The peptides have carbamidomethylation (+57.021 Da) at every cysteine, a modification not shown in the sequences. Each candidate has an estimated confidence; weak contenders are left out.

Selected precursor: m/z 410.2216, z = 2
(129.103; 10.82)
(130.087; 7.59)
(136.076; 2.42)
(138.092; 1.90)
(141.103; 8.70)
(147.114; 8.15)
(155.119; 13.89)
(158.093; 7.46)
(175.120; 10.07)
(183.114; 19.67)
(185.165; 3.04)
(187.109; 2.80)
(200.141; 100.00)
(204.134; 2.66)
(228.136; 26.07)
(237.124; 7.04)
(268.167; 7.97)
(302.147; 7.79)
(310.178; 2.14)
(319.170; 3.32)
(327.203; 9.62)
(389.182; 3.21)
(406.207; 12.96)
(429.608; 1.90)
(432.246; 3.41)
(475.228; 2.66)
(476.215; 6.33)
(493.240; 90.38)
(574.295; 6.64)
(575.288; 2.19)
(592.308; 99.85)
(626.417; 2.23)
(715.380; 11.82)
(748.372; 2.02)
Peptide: NLVSSSGR [99%]
PTMs: none
Elemental formula: C32H58N12O13
Theoretical neutral mass: 818.4246 Da
Explained intensity: 76%
Stretches of unproven order: N1-L2, S5-G7
Peaks accounted for:
ion	m/z
y_1	175.12
y_4	406.21
y_5	493.24
y_6	592.31
b_2	228.14
b_3	327.20
y_1-NH3	158.09
y_3-NH3	302.15
y_4-NH3	389.18
y_5-H2O	475.23
y_5-NH3	476.22
y_6-H2O	574.30
b_3-NH3	310.18
a_2	200.14
VS internal	187.11

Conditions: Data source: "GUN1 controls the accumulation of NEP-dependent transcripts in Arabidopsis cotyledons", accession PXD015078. The sample under study is from Arabidopsis thaliana. Experimental condition: strain: Col-0; genotype: wild type; material: seedlings (cotyledons); treatment: lincomycin; time: 6 days after sowing; extract: soluble protein fraction. Proteins were digested with trypsin. The instrument in this experiment was Q Exactive.